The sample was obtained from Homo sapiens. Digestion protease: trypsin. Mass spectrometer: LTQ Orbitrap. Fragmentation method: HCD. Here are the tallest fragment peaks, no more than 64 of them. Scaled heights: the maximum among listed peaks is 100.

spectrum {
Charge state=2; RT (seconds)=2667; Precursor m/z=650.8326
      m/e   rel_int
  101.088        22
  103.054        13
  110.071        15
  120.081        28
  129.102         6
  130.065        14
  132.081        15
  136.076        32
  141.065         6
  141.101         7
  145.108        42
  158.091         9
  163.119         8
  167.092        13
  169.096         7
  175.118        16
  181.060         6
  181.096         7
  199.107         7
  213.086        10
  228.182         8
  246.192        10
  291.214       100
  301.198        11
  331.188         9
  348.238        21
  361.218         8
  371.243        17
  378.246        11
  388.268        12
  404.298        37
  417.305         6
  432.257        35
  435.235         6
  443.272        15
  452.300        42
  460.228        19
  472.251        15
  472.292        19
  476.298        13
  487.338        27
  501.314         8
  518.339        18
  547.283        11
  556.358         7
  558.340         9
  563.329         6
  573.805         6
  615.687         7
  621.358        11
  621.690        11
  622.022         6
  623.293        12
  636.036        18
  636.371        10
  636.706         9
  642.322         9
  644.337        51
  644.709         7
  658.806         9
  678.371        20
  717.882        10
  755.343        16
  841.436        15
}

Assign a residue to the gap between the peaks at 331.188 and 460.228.
Spacing 129.040 -> glutamate (E), residue mass 129.043.

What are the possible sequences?
1. [iTRAQ4plex]-WEYC[Carbamidomethyl]NLK[iTRAQ4plex] | 99%

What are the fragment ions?
y1 = 291.21; cleaved tag = 145.11; y2 = 404.30; imm. Y = 136.08; y4 = 678.37; b2 = 460.23; y3 = 518.34; y5 = 841.44; b3 = 623.29; b1 = 331.19; precursor-17^2 = 642.32; y3-17 = 501.31

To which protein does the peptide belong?
Plasminogen (PLG, P00747), residues 446 to 452.